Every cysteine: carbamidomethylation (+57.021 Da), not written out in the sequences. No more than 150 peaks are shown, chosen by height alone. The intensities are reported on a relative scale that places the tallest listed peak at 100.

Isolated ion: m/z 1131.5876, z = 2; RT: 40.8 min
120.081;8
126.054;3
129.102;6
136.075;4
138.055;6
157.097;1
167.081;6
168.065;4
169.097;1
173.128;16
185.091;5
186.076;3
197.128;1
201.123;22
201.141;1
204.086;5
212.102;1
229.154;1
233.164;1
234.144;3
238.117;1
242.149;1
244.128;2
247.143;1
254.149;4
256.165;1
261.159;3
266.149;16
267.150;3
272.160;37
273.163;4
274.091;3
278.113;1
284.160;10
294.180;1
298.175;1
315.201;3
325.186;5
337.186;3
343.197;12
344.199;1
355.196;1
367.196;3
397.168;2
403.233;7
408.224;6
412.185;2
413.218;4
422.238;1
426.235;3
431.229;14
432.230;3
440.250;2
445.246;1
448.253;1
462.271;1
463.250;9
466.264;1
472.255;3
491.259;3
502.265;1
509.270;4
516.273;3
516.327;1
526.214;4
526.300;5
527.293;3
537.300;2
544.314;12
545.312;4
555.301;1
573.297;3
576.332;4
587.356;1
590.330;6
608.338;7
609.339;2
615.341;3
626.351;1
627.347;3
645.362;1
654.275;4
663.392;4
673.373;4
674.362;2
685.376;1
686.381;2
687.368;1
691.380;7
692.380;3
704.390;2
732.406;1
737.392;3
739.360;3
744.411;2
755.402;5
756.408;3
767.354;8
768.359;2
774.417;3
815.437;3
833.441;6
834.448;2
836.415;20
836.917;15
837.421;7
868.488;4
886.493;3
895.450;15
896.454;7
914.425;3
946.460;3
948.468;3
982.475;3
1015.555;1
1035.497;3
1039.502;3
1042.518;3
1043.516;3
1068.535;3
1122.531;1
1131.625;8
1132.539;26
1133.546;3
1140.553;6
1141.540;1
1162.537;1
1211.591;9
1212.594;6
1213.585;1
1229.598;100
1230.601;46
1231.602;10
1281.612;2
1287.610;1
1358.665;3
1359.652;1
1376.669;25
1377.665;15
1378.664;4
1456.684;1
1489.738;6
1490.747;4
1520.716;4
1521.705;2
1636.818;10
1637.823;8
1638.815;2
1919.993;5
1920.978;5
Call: TVAAPSVFIFPPSDEQLKSGTA - very strong
Chemical formula: C103H160N24O33
Calculated mass: 2261.1580 Da
Precursor mass error: +1.2 ppm
Bond coverage: 14 of 21
Measured neutral mass: 2261.161 Da
Residues the ladder does not order: T1-V2, S6-V7, K18-A22
Fragment assignments:
120.081: imm. F
157.097: PS-28 internal
167.081: PS-18 internal
169.097: AP internal
173.128: a2
185.091: PS internal
201.123: b2
233.164: FI-28 internal
242.149: QL internal
247.143: VF internal
254.149: b3-18
261.159: FI internal
266.149: PSV-18 internal
267.150: PSV-18 internal+i
272.160: b3
273.163: b3+i
284.160: PSV internal
315.201: a4
325.186: b4-18
343.197: b4
344.199: b4+i
355.196: APSV internal
397.168: PPSD internal
422.238: b5-18
431.229: PSVF internal
432.230: PSVF internal+i
440.250: b5
445.246: y5-18
463.250: y5
509.270: b6-18
526.214: PPSDE internal
544.314: PSVFI internal
545.312: PSVFI internal+i
576.332: y6
608.338: b7-18
609.339: b7-18+i
626.351: b7
654.275: PPSDEQ internal
686.381: y7-18
687.368: y7-17
691.380: PSVFIF internal
692.380: PSVFIF internal+i
704.390: y7
755.402: b8-18
756.408: b8-18+i
815.437: y8-18
833.441: y8
834.448: y8+i
868.488: b9-18
886.493: b9
948.468: y9
1015.555: b10-18
1035.497: y10
1211.591: y12-18
1212.594: y12-18+i
1229.598: y12
1230.601: y12+i
1231.602: y12+2i
1358.665: y13-18
1376.669: y13
1377.665: y13+i
1378.664: y13+2i
1489.738: y14
1490.747: y14+i
1636.818: y15
1637.823: y15+i
1638.815: y15+2i
1919.993: y18

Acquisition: The sample material stems from Homo sapiens. Recorded for this sample: material: urine; clinical group: healthy; extract: protein fraction (ultrafiltration retentate, digested); fraction: fraction 3-5; method: LC-MS/MS, Q Exactive. Which fragmentation method? HCD.